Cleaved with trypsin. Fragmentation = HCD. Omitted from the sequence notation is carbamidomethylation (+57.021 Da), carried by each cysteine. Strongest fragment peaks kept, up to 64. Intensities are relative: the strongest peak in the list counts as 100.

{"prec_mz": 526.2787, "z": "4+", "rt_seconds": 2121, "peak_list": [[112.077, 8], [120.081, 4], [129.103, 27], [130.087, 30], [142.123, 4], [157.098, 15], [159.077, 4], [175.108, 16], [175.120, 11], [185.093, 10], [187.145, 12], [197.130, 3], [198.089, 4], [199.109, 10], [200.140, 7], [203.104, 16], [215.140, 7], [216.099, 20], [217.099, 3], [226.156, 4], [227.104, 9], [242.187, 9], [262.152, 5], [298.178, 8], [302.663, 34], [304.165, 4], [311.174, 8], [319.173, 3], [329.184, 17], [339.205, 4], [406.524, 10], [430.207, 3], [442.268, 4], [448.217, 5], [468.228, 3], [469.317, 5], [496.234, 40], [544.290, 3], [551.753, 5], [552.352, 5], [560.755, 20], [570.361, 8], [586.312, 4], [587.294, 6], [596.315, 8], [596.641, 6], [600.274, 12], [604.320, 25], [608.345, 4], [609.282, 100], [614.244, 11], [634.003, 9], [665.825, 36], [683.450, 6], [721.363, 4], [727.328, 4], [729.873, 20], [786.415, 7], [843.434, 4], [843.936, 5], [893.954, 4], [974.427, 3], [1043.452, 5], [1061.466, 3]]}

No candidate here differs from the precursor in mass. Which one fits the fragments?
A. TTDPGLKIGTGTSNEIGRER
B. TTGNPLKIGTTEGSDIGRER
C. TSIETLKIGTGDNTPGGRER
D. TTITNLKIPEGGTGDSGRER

D
For the b and y ions, the match counts are 5 for A, 4 for B, 2 for C and 16 for D.

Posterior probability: 0.99
Peak assignments: GT internal = 159.08; a2 = 175.11; y1 = 175.12; b2-H2O = 185.09; TI-CO internal = 187.15; TI-H2O internal = 197.13; TN-H2O internal = 198.09; PE-CO internal = 199.11; b2 = 203.10; TI internal = 215.14; TN internal = 216.10; PE internal = 227.10; LK internal = 242.19; b3-H2O = 298.18; y5 2+ = 302.66; y2 = 304.17; ITN-H2O internal = 311.17; ITN internal = 329.18; y12 3+ = 406.52; y8-H2O 2+ = 430.21; ITNL internal = 442.27; NLKI internal = 469.32; y10 2+ = 496.23; y11-H2O 2+ = 551.75; y11 2+ = 560.76; y5-H2O = 586.31; y5-NH3 = 587.29; y17 3+ = 596.32; y12-H2O 2+ = 600.27; y5 = 604.32; y12 2+ = 609.28; y18 3+ = 634.00; y13 2+ = 665.83; y14-NH3 2+ = 721.36; y14 2+ = 729.87; y15 2+ = 786.42; y16 2+ = 843.43; y16 2+ isotope = 843.94; y17 2+ = 893.95; y10-NH3 = 974.43